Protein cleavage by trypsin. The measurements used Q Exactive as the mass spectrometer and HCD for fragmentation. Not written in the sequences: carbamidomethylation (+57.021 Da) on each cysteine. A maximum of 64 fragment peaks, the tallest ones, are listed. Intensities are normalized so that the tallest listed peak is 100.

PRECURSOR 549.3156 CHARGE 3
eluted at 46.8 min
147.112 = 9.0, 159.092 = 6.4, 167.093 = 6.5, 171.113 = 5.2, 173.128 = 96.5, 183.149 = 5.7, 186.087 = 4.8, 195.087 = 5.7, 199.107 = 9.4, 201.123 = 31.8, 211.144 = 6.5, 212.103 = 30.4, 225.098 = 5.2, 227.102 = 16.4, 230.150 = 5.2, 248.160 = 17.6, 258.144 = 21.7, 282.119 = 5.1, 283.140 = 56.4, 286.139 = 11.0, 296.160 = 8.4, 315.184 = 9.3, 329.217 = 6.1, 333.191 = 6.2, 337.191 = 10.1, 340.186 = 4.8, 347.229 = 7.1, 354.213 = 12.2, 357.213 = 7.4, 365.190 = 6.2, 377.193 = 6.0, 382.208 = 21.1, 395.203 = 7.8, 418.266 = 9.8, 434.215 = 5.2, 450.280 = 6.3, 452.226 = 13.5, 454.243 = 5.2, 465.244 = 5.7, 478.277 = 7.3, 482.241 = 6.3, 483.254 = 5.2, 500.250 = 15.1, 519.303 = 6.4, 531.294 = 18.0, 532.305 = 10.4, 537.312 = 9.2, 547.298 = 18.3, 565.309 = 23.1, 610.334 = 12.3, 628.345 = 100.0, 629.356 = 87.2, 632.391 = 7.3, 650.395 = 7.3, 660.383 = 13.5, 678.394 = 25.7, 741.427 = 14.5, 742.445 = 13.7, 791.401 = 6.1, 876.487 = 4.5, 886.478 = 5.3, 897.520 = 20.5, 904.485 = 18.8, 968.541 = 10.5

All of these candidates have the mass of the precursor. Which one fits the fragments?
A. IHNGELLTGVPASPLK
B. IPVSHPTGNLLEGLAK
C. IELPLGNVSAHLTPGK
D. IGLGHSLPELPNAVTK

Result: D, IGLGHSLPELPNAVTK. Match counts for b and y ions: 2 for A, 2 for B, 1 for C and 14 for D.

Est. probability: 99%
Fragment assignments: 147.112 -> y1; 171.113 -> b2; 201.123 -> y4-NH3^2; 230.150 -> y2-H2O; 248.160 -> y2; 258.144 -> y5-NH3^2; 282.119 -> GHS internal; 283.140 -> PNA internal; 315.184 -> y6^2; 329.217 -> y3-H2O; 340.186 -> LPE internal; 347.229 -> y3; 365.190 -> GLGH internal; 382.208 -> PNAV internal; 395.203 -> LGHS internal; 418.266 -> y4; 450.280 -> a5; 478.277 -> b5; 483.254 -> PNAVT internal; 532.305 -> y5; 537.312 -> a6; 547.298 -> b6-H2O; 565.309 -> b6; 629.356 -> y6; 650.395 -> a7; 660.383 -> b7-H2O; 678.394 -> b7; 742.445 -> y7; 876.487 -> a9; 886.478 -> b9-H2O; 904.485 -> b9; 968.541 -> y9
Further peaks fit a co-eluting peptide: TVGVLPPTWK [z=2] - 333.191 -> y2; 357.213 -> b4; 531.294 -> y4; 628.345 -> y5; 741.427 -> y6; 897.520 -> y8